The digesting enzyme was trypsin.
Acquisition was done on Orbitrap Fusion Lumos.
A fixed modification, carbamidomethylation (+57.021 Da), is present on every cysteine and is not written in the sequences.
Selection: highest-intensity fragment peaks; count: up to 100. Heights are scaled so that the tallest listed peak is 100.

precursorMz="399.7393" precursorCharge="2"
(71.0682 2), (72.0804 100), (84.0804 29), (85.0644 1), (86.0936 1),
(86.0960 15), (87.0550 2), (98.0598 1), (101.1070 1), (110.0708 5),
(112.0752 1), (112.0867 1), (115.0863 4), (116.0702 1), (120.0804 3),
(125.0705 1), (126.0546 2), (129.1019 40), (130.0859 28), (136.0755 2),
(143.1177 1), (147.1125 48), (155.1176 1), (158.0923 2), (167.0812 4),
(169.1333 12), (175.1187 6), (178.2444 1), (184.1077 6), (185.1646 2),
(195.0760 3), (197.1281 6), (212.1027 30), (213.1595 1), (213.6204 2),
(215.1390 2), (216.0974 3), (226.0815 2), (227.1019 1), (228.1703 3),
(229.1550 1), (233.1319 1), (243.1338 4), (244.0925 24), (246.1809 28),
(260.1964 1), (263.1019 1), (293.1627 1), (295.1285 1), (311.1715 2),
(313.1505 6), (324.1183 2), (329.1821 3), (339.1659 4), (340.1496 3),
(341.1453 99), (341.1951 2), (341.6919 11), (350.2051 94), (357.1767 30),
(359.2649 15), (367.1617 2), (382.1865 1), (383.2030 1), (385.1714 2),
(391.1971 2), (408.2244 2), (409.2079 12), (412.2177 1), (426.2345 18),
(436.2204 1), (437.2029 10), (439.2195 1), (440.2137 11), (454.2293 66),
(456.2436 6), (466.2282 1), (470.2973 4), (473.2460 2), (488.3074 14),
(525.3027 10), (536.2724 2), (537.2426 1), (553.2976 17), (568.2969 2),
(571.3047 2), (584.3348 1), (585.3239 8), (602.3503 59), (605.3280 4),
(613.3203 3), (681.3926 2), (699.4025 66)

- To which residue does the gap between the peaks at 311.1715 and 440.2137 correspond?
  The residue matching the gap of 129.0422 is glutamate (E), residue mass 129.0426.

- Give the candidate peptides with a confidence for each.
  VPNEIVK (99%)

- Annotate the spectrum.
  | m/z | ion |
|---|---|
| 72.0804 | imm(V) |
| 84.0804 | imm(K-NH3) |
| 86.0960 | imm(L/I) |
| 87.0550 | imm(N) |
| 101.1070 | imm(K) |
| 129.1019 | y1-H2O+ |
| 130.0859 | y1-NH3+ |
| 147.1125 | y1+ |
| 169.1333 | a2+ |
| 184.1077 | int PN-CO |
| 185.1646 | int IV-CO |
| 197.1281 | b2+ |
| 212.1027 | int PN |
| 213.1595 | int IV |
| 215.1390 | int EI-CO |
| 216.0974 | int NE-CO |
| 226.0815 | int NE-H2O |
| 228.1703 | y2-H2O+ |
| 229.1550 | y2-NH3+ |
| 243.1338 | int EI |
| 244.0925 | int NE |
| 246.1809 | y2+ |
| 293.1627 | b3-H2O+ |
| 311.1715 | b3+ |
| 339.1659 | int NEI-H2O |
| 341.1453 | int PNE |
| 341.6919 | y6-NH3++ |
| 350.2051 | y6++ |
| 357.1767 | int NEI |
| 359.2649 | y3+ |
| 412.2177 | a4+ |
| 440.2137 | b4+ |
| 454.2293 | int PNEI |
| 456.2436 | int NEIV |
| 470.2973 | y4-H2O+ |
| 488.3074 | y4+ |
| 525.3027 | a5+ |
| 536.2724 | b5-NH3+ |
| 553.2976 | b5+ |
| 584.3348 | y5-H2O+ |
| 585.3239 | y5-NH3+ |
| 602.3503 | y5+ |
| 681.3926 | y6-H2O+ |
| 699.4025 | y6+ |

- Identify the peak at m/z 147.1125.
  mz=147.1125; ion=y1+; description=the last residue (K), charge 1+

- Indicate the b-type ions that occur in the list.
  b2, b3, b4 and b5.

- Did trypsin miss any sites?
  Missed cleavages: none.